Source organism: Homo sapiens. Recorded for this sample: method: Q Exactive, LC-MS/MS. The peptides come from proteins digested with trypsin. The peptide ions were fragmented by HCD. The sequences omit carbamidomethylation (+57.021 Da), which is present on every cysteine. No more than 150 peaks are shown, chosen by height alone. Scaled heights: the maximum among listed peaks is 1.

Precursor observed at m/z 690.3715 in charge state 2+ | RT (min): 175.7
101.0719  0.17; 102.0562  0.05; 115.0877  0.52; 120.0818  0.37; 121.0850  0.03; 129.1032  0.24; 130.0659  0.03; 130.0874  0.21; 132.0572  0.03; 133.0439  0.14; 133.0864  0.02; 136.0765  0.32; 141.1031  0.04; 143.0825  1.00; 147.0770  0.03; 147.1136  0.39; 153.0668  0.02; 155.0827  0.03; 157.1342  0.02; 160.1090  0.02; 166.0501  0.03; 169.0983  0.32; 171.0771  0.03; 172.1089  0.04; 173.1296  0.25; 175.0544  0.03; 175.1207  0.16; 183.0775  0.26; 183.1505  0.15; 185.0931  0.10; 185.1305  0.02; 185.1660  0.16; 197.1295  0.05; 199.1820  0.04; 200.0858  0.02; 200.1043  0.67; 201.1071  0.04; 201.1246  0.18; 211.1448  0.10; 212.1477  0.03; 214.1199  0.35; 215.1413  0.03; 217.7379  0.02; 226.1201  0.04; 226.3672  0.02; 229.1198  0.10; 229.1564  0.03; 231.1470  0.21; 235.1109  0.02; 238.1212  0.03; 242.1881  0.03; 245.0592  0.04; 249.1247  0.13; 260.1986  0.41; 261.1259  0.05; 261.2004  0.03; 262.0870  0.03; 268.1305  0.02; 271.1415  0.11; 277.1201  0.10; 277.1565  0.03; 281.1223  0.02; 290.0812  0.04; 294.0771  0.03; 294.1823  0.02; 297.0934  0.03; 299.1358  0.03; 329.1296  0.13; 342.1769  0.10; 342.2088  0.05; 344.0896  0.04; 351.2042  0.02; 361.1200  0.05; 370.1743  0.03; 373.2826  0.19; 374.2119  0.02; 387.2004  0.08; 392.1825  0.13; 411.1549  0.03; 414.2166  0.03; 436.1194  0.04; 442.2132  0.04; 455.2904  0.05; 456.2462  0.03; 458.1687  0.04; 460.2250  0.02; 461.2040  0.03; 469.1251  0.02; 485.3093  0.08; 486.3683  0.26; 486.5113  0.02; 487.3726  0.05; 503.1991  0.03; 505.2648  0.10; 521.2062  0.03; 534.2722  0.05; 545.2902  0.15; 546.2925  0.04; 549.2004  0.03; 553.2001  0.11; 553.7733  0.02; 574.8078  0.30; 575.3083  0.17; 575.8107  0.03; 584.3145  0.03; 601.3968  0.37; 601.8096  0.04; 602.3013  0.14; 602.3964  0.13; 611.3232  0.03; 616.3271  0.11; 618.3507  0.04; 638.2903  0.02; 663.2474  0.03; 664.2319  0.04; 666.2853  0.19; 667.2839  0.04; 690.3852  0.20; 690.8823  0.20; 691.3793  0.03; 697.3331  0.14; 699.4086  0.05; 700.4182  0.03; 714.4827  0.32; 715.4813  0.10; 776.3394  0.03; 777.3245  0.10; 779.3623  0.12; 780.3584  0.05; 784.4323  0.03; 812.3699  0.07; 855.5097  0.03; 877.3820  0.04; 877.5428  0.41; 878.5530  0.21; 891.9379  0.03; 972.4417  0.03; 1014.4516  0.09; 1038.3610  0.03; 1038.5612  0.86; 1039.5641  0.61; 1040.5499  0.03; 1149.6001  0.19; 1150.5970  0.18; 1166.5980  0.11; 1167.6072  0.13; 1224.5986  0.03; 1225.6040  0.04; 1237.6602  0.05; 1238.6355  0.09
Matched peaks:
y1 +K	147.1136
y2 +I	260.1986
y3 +I	373.2826
y4 +L	486.3683
y5 +D	601.3968
y6 +I	714.4827
y7 +Y	877.5428
y10 +AQ[Deamidated]C	1237.6602
b2 +AA	143.0825
b3 +A	214.1199
b5 +Q[Deamidated]C	503.1991
y1-H2O	129.1032
y1-NH3	130.0874
y2-H2O	242.1881
y9-NH3	1149.6001
y9-H2O++	574.8078
a2	115.0877
AQ[Deamidated]C internal	361.1200
YID internal	392.1825
IDLI internal	455.2904
immonium C(cam)	133.0439
immonium Y	136.0765
y2 isotope	261.2004
y4 isotope	487.3726
y9-H2O++ isotope	575.3083
y9-H2O++ 2nd isotope	575.8107
y5 isotope	602.3964
y6 isotope	715.4813
y7 isotope	878.5530
y9-NH3 isotope	1150.5970
Putative peptide: AAAQ[Deamidated]CYIDLIIK (confident, 99%)
PTMs: deamidation on Q4
Elemental formula: C62H102N14O19S
Calculated mass: 1378.7166 Da
Precursor mass error: +8.6 ppm
Protein match: Coatomer subunit beta (COPB1, P53618)
Location: 280-291
Order not fixed by the main ion series: Q4-C5